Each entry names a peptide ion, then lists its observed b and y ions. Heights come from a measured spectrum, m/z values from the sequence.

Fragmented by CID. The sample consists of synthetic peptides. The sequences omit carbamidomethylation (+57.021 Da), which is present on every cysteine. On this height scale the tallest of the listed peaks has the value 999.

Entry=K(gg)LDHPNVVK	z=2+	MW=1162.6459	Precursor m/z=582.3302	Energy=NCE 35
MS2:
246.181|180 "y2+"
345.250|70 "y3+"
356.229|190 "b2+"
404.719|30 "y7++"
410.209|90 "b6++"
459.293|599 "y4+"
461.261|80 "y8++"
471.256|410 "b3+"
509.277|420 "b8++"
556.345|999 "y5+"
608.315|440 "b4+"
693.404|579 "y6+"
705.368|20 "b5+"
808.431|539 "y7+"
819.411|110 "b6+"
918.479|410 "b7+"
921.515|60 "y8+"
1017.548|669 "b8+"
//

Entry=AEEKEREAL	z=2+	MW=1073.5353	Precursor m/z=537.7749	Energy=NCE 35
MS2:
201.087|180 "b2+"
203.139|20 "y2+"
330.130|80 "b3+"
372.188|80 "b6++"
373.214|130 "y6++"
436.709|210 "b7++"
437.735|999 "y7++"
458.225|160 "b4+"
472.228|350 "b8++"
488.283|210 "y4+"
502.256|150 "y8++"
587.267|70 "b5+"
617.325|460 "y5+"
743.368|220 "b6+"
745.420|270 "y6+"
872.411|40 "b7+"
874.463|230 "y7+"
943.448|20 "b8+"
//

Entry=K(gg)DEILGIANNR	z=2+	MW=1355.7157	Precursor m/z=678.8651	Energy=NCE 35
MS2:
289.162|30 "y2+"
358.172|140 "b2+"
379.219|40 "y7++"
403.205|160 "y3+"
435.761|20 "y8++"
474.242|999 "y4+"
487.215|100 "b3+"
557.796|20 "y10++"
587.326|130 "y5+"
591.809|50 "b10++"
600.299|310 "b4+"
644.347|879 "y6+"
713.383|420 "b5+"
757.432|619 "y7+"
770.404|90 "b6+"
870.516|180 "y8+"
883.488|639 "b7+"
954.525|120 "b8+"
999.558|200 "y9+"
1068.568|30 "b9+"
1114.585|50 "y10+"
1182.611|30 "b10+"
//

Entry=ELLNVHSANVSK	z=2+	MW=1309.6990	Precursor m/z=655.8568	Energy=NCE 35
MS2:
234.145|74 "y2+"
243.134|74 "b2+"
333.213|37 "y3+"
371.696|74 "y7++"
447.256|74 "y4+"
470.261|148 "b4+"
478.251|148 "y9++"
518.293|148 "y5+"
534.793|518 "y10++"
569.329|185 "b5+"
591.336|259 "y11++"
605.325|444 "y6+"
706.388|185 "b6+"
742.384|999 "y7+"
793.420|74 "b7+"
841.453|296 "y8+"
864.457|74 "b8+"
955.496|333 "y9+"
978.500|74 "b9+"
1068.580|111 "y10+"
1077.569|185 "b10+"
1164.601|111 "b11+"
//

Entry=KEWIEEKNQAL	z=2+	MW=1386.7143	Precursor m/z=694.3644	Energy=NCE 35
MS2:
258.145|200 "b2+"
331.198|30 "y3+"
351.693|10 "y6++"
408.200|80 "b6++"
416.214|20 "y7++"
444.224|220 "b3+"
445.241|100 "y4+"
472.756|10 "y8++"
529.269|120 "b8++"
557.308|589 "b4+"
565.796|30 "y9++"
573.336|380 "y5+"
593.299|260 "b9++"
628.817|999 "b10++"
630.317|50 "y10++"
686.351|509 "b5+"
702.378|220 "y6+"
815.393|519 "b6+"
831.421|569 "y7+"
943.488|300 "b7+"
944.505|390 "y8+"
1057.531|90 "b8+"
1130.584|509 "y9+"
1185.590|30 "b9+"
1259.627|270 "y10+"
//

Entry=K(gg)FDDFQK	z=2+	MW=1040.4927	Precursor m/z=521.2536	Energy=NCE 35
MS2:
275.171|60 "y2+"
384.172|10 "b5++"
390.214|310 "b2+"
422.240|549 "y3+"
448.201|20 "b6++"
505.241|200 "b3+"
537.267|260 "y4+"
620.267|370 "b4+"
652.294|999 "y5+"
767.336|160 "b5+"
799.362|290 "y6+"
895.394|370 "b6+"
//

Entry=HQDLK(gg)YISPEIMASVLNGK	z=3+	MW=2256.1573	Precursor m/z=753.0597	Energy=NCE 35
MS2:
266.125|30 "b2+"
318.177|130 "y3+"
344.703|10 "y7++"
381.152|60 "b3+"
410.223|20 "y8++"
431.261|130 "y4+"
450.222|50 "b6++"
466.765|20 "y9++"
494.236|250 "b4+"
506.764|230 "b7++"
530.330|120 "y5+"
531.287|50 "y10++"
550.280|270 "b8++"
579.813|999 "y11++"
598.807|60 "b9++"
617.362|350 "y6+"
623.329|240 "y12++"
663.328|290 "b10++"
679.871|110 "y13++"
688.399|470 "y7+"
719.870|250 "b11++"
736.374|280 "b5+"
761.403|20 "y14++"
785.390|210 "b12++"
819.439|509 "y8+"
820.909|410 "b13++"
864.425|70 "b14++"
882.472|40 "y15++"
899.437|130 "b6+"
913.959|150 "b15++"
932.523|300 "y9+"
939.014|40 "y16++"
970.501|250 "b16++"
996.527|130 "y17++"
1012.521|300 "b7+"
1027.522|90 "b17++"
1056.033|40 "b18++"
1060.556|60 "y18++"
1061.566|90 "y10+"
1099.553|420 "b8+"
1158.619|519 "y11+"
1245.651|290 "y12+"
1325.648|10 "b10+"
1358.735|40 "y13+"
1521.798|10 "y14+"
//

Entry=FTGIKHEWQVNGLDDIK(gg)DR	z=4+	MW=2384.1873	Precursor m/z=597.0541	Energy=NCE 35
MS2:
175.119|30 "y1+"
228.799|20 "b6+++"
249.123|60 "b2+"
266.646|40 "y3++"
271.813|10 "b7+++"
290.146|220 "y2+"
323.188|120 "y4++"
342.695|20 "b6++"
380.701|140 "y5++"
407.216|20 "b7++"
409.549|10 "b10+++"
419.229|10 "b4+"
420.218|10 "y10+++"
438.215|150 "y6++"
447.563|20 "b11+++"
462.904|20 "y11+++"
466.570|140 "b12+++"
494.757|40 "y7++"
500.256|100 "b8++"
504.265|40 "b13+++"
523.267|120 "y8++"
524.930|50 "y12+++"
532.284|999 "y3+"
542.607|40 "b14+++"
547.324|50 "b5+"
564.285|240 "b9++"
567.945|40 "y13+++"
580.289|150 "y9++"
580.950|90 "b15+++"
613.819|120 "b10++"
618.644|20 "b16+++"
629.823|50 "y10++"
645.368|140 "y4+"
656.329|40 "y15+++"
670.841|140 "b11++"
684.383|30 "b6+"
693.852|140 "y11++"
699.352|669 "b12++"
713.031|509 "y17+++"
737.699|240 "b18+++"
746.714|270 "y18+++"
755.894|330 "b13++"
760.395|170 "y5+"
786.892|50 "y12++"
813.425|330 "b7+"
870.921|509 "b15++"
875.422|290 "y6+"
919.943|40 "y14++"
927.463|160 "b16++"
1045.527|10 "y8+"
1048.532|10 "b17++"
1127.563|10 "b9+"
1159.570|10 "y9+"
1226.632|10 "b10+"
//

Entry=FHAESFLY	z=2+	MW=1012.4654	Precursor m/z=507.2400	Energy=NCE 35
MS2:
182.081|420 "y1+"
295.165|200 "y2+"
360.161|10 "b6++"
416.703|250 "b7++"
442.234|20 "y3+"
485.214|60 "b4+"
529.266|20 "y4+"
572.246|20 "b5+"
719.315|270 "b6+"
832.399|999 "b7+"
//

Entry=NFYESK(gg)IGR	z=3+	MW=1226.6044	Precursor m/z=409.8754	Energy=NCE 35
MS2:
173.116|10 "y3++"
175.119|30 "y1+"
232.140|230 "y2+"
262.119|190 "b2+"
294.185|60 "y4++"
337.701|110 "y5++"
345.224|300 "y3+"
402.222|40 "y6++"
425.182|70 "b3+"
442.201|30 "b6++"
483.754|999 "y7++"
498.743|20 "b7++"
554.225|50 "b4+"
557.288|190 "y8++"
641.257|20 "b5+"
674.394|40 "y5+"
//

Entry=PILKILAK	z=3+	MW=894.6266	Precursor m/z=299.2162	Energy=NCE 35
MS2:
147.113|140 "y1+"
166.121|40 "y3++"
211.144|290 "b2+"
218.150|290 "y2+"
222.663|460 "y4++"
226.665|200 "b4++"
283.207|290 "b5++"
286.710|30 "y5++"
324.228|210 "b3+"
331.234|729 "y3+"
339.749|100 "b6++"
343.252|999 "y6++"
375.268|60 "b7++"
399.794|769 "y7++"
444.318|240 "y4+"
452.323|260 "b4+"
565.407|10 "b5+"
572.413|50 "y5+"
//

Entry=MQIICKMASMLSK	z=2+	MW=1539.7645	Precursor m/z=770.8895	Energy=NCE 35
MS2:
234.145|129 "y2+"
260.106|451 "b2+"
347.229|129 "y3+"
373.190|419 "b3+"
384.193|32 "y7++"
387.704|64 "b6++"
453.224|64 "b7++"
478.269|129 "y4+"
486.274|193 "b4+"
488.742|97 "b8++"
528.256|258 "y9++"
532.258|97 "b9++"
565.301|387 "y5+"
584.798|64 "y10++"
597.779|161 "b10++"
636.339|999 "y6+"
641.340|644 "y11++"
646.305|97 "b5+"
654.321|129 "b11++"
697.837|387 "b12++"
705.369|322 "y12++"
895.474|387 "y8+"
905.441|193 "b7+"
976.478|193 "b8+"
1055.505|967 "y9+"
1063.510|129 "b9+"
1168.589|806 "y10+"
1194.550|97 "b10+"
1281.673|290 "y11+"
1307.634|193 "b11+"
1394.666|64 "b12+"
//

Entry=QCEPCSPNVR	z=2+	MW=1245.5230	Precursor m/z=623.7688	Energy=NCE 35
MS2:
289.096|38 "b2+"
415.203|999 "y7++"
418.139|115 "b3+"
485.283|653 "y4+"
515.192|77 "b4+"
572.315|346 "y5+"
732.346|77 "y6+"
829.398|730 "y7+"
958.441|115 "y8+"
1072.419|77 "b9+"
//

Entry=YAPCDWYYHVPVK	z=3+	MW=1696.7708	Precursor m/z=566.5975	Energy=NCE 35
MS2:
235.108|70 "b2+"
546.287|20 "y8++"
683.816|10 "y10++"
732.342|999 "y11++"
767.861|20 "y12++"
//